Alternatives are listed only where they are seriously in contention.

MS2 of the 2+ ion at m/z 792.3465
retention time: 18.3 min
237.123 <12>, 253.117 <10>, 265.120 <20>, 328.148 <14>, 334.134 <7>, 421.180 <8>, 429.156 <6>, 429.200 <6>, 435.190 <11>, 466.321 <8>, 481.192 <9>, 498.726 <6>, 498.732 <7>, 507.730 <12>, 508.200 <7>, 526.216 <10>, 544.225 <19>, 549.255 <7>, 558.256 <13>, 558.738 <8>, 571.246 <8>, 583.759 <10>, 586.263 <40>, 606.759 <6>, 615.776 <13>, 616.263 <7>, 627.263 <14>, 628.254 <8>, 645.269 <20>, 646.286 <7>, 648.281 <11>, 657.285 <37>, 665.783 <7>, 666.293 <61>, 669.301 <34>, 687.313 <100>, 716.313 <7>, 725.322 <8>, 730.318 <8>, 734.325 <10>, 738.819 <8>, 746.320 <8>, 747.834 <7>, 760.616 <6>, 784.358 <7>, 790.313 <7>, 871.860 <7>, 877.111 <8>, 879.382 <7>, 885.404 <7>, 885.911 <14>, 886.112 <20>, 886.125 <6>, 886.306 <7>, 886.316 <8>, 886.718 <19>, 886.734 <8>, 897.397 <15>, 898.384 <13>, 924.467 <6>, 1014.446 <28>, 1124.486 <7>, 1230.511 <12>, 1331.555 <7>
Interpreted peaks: y2 (253.117), y8 (897.397), b5 (586.263), b6 (687.313), b7 (784.358), b8 (885.404), b9 (1014.446), b9^2 (507.730), b10^2 (558.256), b11 (1230.511), b11^2 (615.776), b12 (1331.555), b12^2 (666.293), b13^2 (747.834), y8-H2O (879.382), b4-H2O (421.180), b6-H2O (669.301), b9-H2O^2 (498.726), b10-H2O^2 (549.255), b11-H2O^2 (606.759), b12-H2O^2 (657.285), b13-H2O^2 (738.819), internal-TY-CO (237.123), internal-TY (265.120), internal-PTE (328.148), internal-TPTE (429.200), internal-TDTY (481.192), internal-PTETD (544.225), internal-PTETDT (645.269)
Top candidate: AHTEFTPTETDTYA
ID confidence: near certain, 99%
Mods: none
Calculated monoisotopic mass: 1582.6787 Da
Precursor mass error: -0.2 ppm
Matched intensity: 63%
Bonds covered: 9 of 13
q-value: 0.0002
From protein: Beta-2-microglobulin (B2m, P01887)
Precursor neutral mass: 1582.678 Da
Residues whose order the peaks leave open: A1-F5

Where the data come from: The sample is from Mus musculus. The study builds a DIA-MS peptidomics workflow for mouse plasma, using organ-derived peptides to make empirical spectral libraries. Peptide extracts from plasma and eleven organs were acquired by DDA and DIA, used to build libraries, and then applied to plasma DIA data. The sample: material: kidney; extract: endogenous peptide extract. These are peptides measured without any protease digest. The peptides were measured on timsTOF HT.